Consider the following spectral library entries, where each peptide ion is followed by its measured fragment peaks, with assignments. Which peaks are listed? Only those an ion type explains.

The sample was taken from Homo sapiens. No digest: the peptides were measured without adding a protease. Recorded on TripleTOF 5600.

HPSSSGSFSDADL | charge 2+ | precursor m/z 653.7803
120.081 46 immonium F
229.113 27 y2-H2O
235.119 29 b2
247.126 54 y2
302.099 25 internal DAD
622.258 28 b7-H2O
640.264 63 b7
769.317 60 b8-H2O
787.334 36 b8
856.357 74 b9-H2O
874.371 31 b9
971.386 71 b10-H2O
989.403 98 b10
1032.422 26 a11
1060.431 100 b11
1157.457 48 b12-H2O
1175.454 77 b12
Reliability: near certain, 99%

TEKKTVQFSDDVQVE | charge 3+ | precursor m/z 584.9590
148.061 58 y1
203.101 58 a2
231.099 27 b2
247.128 91 y2
318.091 36 internal SDD
487.271 21 b4
640.314 75 b11++
689.846 60 b12++
745.357 38 b13-NH3++
753.876 100 b13++
803.407 39 b14++
815.486 34 b7
1031.570 20 b9-H2O
1279.572 49 b11
1378.639 62 b12
1488.767 25 b13-H2O
1506.702 82 b13
Reliability: near certain, 99%

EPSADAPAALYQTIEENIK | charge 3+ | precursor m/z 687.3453
136.075 100 immonium Y
240.129 36 internal APA
373.135 15 internal EEN
482.190 49 b5-H2O
503.282 32 y4
553.230 28 b6-H2O
569.273 19 y9++
571.221 18 b6
632.318 17 y5
739.322 24 b8
745.392 22 y13++
745.413 54 y6
810.352 41 b9
846.456 55 y7
917.432 17 y17++
923.457 26 b10
956.536 32 y8-H2O
974.515 19 y8
975.526 23 y8 iso1
1137.611 28 y9
1912.962 29 y18-H2O
Reliability: near certain, 99%

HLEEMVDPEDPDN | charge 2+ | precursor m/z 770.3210
102.055 3 immonium E
185.090 3 internal DP-CO
213.088 7 internal DP
223.157 7 a2
245.076 12 internal ED
248.084 11 y2
251.152 21 b2
327.124 4 y3-H2O
328.114 12 y3-NH3
342.127 12 internal DPE
345.150 60 y3
362.187 25 b3-H2O
380.197 3 b3
457.163 18 internal DPED
460.169 19 y4
509.239 10 b4
554.216 4 internal PEDPD
640.284 25 b5
669.228 2 y6-NH3
686.263 38 y6
711.347 7 a6
721.338 4 b6-H2O
739.349 39 b6
801.292 5 y7
836.351 7 b7-H2O
854.375 89 b7
1052.472 2 a9
1080.483 23 b9
1195.515 100 b10
1271.511 3 y11-H2O
1539.624 3 precursor
Reliability: near certain, 99%